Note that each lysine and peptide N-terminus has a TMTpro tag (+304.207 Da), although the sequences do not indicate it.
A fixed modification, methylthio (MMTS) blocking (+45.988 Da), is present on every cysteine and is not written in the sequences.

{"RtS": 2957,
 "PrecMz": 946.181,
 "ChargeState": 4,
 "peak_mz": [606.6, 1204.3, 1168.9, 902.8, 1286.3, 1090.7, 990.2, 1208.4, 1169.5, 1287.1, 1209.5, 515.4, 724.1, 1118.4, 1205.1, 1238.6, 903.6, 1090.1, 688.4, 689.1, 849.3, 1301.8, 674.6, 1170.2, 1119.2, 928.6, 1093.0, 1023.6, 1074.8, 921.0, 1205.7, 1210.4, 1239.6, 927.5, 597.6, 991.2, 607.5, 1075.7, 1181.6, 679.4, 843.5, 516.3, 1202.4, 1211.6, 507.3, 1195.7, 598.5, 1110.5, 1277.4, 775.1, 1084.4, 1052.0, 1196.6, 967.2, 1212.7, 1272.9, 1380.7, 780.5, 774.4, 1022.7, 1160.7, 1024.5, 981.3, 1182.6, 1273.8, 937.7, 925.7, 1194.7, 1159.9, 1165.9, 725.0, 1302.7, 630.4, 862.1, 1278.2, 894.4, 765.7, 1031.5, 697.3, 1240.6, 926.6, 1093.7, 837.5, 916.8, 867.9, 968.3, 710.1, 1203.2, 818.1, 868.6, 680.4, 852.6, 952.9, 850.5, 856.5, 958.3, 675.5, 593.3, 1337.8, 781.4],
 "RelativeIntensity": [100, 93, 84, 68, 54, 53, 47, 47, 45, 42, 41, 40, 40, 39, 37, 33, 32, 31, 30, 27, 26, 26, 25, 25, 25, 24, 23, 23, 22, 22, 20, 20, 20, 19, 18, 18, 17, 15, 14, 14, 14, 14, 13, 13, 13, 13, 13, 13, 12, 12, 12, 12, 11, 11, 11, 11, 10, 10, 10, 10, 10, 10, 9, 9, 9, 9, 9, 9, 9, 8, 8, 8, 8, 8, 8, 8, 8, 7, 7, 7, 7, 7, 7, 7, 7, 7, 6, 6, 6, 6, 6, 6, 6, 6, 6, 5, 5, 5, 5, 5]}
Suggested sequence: SDTATGGESAGHATSSQEPSGCSDQRPAEDLNIR (prob. 0.99)
Mods: only the fixed ones
Intensity explained: 44%
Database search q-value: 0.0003
Protein's organism: Homo sapiens
Neutral mass: 3780.695 Da
Order not shown by the fragments: S1-D2, T3-A4, S9-A10, S16-Q17, P19-D24, Q25-R26, P27-E29, L31-R34
Ions assigned: 515.4 is y(4), 630.4 is y(5), 927.5 is y(8), 606.6 is y(10)^2, 967.2 is y(17)^2, 1074.8 is y(19)^2, 1118.4 is y(20)^2, 1168.9 is y(21)^2, 1204.3 is y(22)^2, 1272.9 is y(23)^2, 867.9 is y(24)^3, 507.3 is b(2), 679.4 is b(4), 780.5 is b(5), 837.5 is b(6), 894.4 is b(7), 1023.6 is b(8), 1181.6 is b(10), 1238.6 is b(11), 688.4 is b(12)^2, 724.1 is b(13)^2, 774.4 is b(14)^2, 925.7 is b(17)^2, 990.2 is b(18)^2, 1286.3 is b(24)^2, 1090.1 is b(30)^3, 1110.5 is b(9) or b(21)^2, 516.3 is y(4) iso1, 680.4 is b(4) iso1, 781.4 is b(5) iso1, 1024.5 is b(8) iso1, 1182.6 is b(10) iso1, 1239.6 is b(11) iso1

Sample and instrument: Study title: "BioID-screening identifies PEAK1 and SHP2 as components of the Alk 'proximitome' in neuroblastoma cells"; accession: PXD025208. The sample comes from Homo sapiens. The study used BioID proximity labelling to identify proteins near the receptor tyrosine kinase ALK in neuroblastoma cells. Cells expressing inducible ALK-BirA* fusions were stimulated with ALKAL ligands with or without the ALK inhibitor lorlatinib. Biotinylated proteins were pulled down and quantified by TMT multiplexing. Sample conditions: strain: neuroblastoma cell line expressing inducible ALK-BirA*; material: cells; extract: streptavidin pull-down of biotinylated proteins. The peptides result from digestion with trypsin. The instrument was Orbitrap Fusion Lumos, and the fragmentation method was CID. Fragment masses are of low resolution, good to about 0.5 m/z.